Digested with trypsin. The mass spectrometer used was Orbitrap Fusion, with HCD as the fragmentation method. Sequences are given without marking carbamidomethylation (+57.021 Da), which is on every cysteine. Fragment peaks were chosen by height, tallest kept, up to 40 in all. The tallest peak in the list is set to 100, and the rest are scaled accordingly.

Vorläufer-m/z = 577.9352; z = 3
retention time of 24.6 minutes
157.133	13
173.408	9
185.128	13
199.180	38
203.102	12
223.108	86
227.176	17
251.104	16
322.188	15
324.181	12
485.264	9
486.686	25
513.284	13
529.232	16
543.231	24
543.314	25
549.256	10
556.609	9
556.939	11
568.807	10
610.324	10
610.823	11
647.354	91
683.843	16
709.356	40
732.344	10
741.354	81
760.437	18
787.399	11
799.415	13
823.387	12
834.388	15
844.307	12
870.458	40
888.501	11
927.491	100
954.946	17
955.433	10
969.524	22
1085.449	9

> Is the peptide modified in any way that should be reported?
Yes, the peptide is modified: oxidation on M4.

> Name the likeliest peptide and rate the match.
- SYDM(ox)GHHQLPVEFR, 0.99

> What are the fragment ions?
223.108 a2, 251.104 b2, 322.188 y2, 324.181 y5++, 486.686 b8++, 513.284 y8++, 543.231 b9++, 610.324 y10++, 610.823 y10++ isotope, 647.354 y5, 683.843 y11++, 709.356 y12-CH4SO++, 732.344 y12-H2O++, 741.354 y12++, 760.437 y6, 844.307 b7, 888.501 y7, 1085.449 b9

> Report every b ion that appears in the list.
b2, b7, b8 and b9.

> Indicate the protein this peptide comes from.
Acyl-homoserine lactone acylase QuiP (quiP, A0A0D8FX35), residues 165 to 178.

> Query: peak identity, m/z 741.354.
The ion at m/z 741.354 is y12++, corresponding to the last 12 residues (DMGHHQLPVEFR), charge 2+.

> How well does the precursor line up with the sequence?
Expected m/z 577.9351; deviation +0.2 ppm.